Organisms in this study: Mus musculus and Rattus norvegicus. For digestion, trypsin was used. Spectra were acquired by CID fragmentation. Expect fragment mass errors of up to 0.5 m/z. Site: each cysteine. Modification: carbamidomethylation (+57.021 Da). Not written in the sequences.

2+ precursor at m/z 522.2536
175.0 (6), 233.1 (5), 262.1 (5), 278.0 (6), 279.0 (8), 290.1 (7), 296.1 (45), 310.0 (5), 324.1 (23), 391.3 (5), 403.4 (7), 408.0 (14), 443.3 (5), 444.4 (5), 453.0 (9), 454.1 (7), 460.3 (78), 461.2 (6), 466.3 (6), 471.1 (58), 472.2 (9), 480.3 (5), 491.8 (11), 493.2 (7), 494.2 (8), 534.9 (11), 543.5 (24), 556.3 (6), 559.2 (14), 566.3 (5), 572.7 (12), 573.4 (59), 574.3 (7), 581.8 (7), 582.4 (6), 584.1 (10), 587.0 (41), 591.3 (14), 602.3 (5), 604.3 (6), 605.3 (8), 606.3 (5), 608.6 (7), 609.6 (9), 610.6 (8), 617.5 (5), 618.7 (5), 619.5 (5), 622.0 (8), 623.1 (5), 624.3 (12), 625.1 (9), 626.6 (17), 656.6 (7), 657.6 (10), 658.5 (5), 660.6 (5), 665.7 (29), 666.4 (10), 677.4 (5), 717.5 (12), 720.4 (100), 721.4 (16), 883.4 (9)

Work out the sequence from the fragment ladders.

The precursor m/z of 522.2536 at charge 2+ translates to a neutral mass of 1042.493 Da.

y series, reading in from the C-terminus, initial value water plus a proton (19.018):
y1 175.0: +156.0 = R
y2 290.1: +115.1 = D
y3 403.4: +113.3 = L/I
y4 460.3: +56.9 = G
y5 573.4: +113.1 = L/I
y6 720.4: +147.0 = F
y7 883.4: +163.0 = Y
From the last y ion to the whole peptide (MH+): 160.1 = C(+57.02)

The b ions, taken from the N-terminus, build up from a proton (1.007):
b2 324.1: +323.1 = a mass that would fit C(+57.02) + Y, or H + W
b3 471.1: +147.0 = F

So the match is CYFLGIDR, and its mass works out to 1042.491 Da. Telling L from I takes more than these masses.

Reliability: 99%
What each peak is: {"y1": 175.0, "y2": 290.1, "a2": 296.1, "b2": 324.1, "y3": 403.4, "y4": 460.3, "y4 13C": 461.2, "b3": 471.1, "b3 13C": 472.2, "b4-H2O": 566.3, "y5": 573.4, "y5 13C": 574.3, "y6": 720.4, "y6 13C": 721.4, "y7": 883.4}